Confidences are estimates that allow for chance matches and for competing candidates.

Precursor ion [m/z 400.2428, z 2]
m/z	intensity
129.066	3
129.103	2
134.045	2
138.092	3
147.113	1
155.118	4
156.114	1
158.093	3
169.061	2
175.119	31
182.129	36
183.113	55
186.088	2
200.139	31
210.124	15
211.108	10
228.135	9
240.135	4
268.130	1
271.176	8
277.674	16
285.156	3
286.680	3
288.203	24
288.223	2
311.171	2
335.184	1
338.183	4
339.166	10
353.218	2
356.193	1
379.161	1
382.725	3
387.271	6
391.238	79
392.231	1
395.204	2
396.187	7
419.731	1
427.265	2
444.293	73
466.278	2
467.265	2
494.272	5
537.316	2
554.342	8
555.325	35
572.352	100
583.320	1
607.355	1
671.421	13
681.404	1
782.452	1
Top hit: QVQGVIR
Confidence in the match: 99%
Mods: none; Elemental formula: C34H62N12O10; Share of listed intensity explained: 75%; Taxon: Chlamydomonas reinhardtii
Peak assignments:
175.119 y1
288.203 y2
387.271 y3
444.293 y4
572.352 y5
286.680 y5^2
671.421 y6
228.135 b2
356.193 b3
158.093 y1-NH3
271.176 y2-NH3
427.265 y4-NH3
555.325 y5-NH3
210.124 b2-H2O
211.108 b2-NH3
338.183 b3-H2O
339.166 b3-NH3
395.204 b4-H2O
396.187 b4-NH3
494.272 b5-H2O
607.355 b6-H2O
200.139 a2
391.238 precursor-H2O^2
186.088 int(QG)
285.156 int(VQG)

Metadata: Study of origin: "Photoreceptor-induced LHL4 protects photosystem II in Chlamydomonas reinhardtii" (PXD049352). The origin of the sample is Chlamydomonas reinhardtii. The digest was prepared with trypsin. Note that the instrument was Orbitrap Exploris 480.